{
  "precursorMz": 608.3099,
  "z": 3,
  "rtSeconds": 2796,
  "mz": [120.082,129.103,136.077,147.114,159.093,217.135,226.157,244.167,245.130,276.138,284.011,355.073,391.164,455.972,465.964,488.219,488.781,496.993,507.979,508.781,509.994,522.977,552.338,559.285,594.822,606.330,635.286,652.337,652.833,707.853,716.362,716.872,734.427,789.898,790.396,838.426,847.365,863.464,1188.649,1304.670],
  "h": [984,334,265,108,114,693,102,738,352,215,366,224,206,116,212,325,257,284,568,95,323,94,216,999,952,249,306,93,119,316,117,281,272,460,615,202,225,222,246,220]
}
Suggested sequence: FPFQDPDLEKQSFPK (confidence 0.99)
Formula: C86H123N19O25; Calculated mass: 1821.8938 Da; Matched intensity: 74%; Source protein: Exocyst complex component 6 (EXOC6, Q8TAG9); Position in protein: 463-477; Protein's organism: Homo sapiens; Order not fixed by the main ion series: P6-D7, Q11-F13
Peak identities:
  120.082 immonium F
  129.103 y1-H2O
  147.114 y1
  217.135 a2
  226.157 y2-H2O
  244.167 y2
  245.130 b2
  276.138 int(FQ)
  391.164 int(FQD)
  488.219 int(PFQD)
  488.781 y8²⁺
  559.285 y14³⁺
  594.822 y10²⁺
  606.330 y5
  635.286 b5
  652.337 y11²⁺
  652.833 y11²⁺ iso1
  707.853 y12-NH3²⁺
  716.362 y12²⁺
  734.427 y6
  789.898 y13²⁺
  790.396 y13²⁺ iso1
  838.426 y14²⁺
  847.365 b7
  863.464 y7
  1188.649 y10

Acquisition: The sample is from Homo sapiens. Protease: trypsin. For these spectra the fragmentation method was HCD.